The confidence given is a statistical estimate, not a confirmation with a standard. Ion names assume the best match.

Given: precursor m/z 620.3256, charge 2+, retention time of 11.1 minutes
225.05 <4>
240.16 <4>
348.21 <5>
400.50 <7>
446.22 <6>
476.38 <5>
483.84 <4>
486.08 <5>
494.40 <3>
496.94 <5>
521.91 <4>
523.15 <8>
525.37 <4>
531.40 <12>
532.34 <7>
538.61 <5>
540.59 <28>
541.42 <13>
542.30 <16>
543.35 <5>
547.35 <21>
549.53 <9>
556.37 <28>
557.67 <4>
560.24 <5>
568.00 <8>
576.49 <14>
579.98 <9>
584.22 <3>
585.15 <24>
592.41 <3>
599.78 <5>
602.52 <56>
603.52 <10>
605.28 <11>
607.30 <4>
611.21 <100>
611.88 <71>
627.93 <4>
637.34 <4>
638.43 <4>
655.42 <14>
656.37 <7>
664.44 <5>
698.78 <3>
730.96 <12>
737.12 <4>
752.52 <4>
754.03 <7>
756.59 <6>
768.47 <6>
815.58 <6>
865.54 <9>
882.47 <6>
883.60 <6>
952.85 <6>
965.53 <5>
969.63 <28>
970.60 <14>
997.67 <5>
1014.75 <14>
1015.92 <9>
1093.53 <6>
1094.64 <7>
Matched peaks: y3 (348.21), y4 (542.30), y5 (655.42), y6 (768.47), y7 (882.47), y8 (969.63), y9(2+) (549.53), b10 (1093.53), b10(2+) (547.35), y4-NH3 (525.37), y5-H2O (637.34), y5-NH3 (638.43), y7-NH3 (865.54), y9-H2O(2+) (540.59), b6 or y10(2+) (585.15), prec-H2O(2+) (611.21), y4 iso1 (543.35), y5 iso1 (656.37), y8 iso1 (970.60)
Best hit: AAQSNLIH[Carbamidomethyl]SNK
How sure: 0.90
Error: -0.1 ppm
Protein: Small ribosomal subunit protein bS20 (rpsT, A6QHC8)
Residues: 60-70
Protein's organism: Staphylococcus aureus
Neutral mass: 1238.637 Da
Order not fixed by the main ion series: S9-N10

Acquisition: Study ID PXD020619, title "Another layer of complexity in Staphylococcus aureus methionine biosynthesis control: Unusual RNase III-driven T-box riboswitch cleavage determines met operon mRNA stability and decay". The sample originates from Staphylococcus aureus subsp. aureus str. Newman. Experimental condition: strain: Newman; material: cells; medium: chemically defined medium without methionine; treatment: methionine addition after methionine deprivation; dose: 10 mM methionine; time: 60 min after methionine addition; method: Orbitrap Elite, label-free. The protease here was trypsin. Fragmentation technique: CID. Fragments were measured at unit resolution, so match them within 0.5 m/z.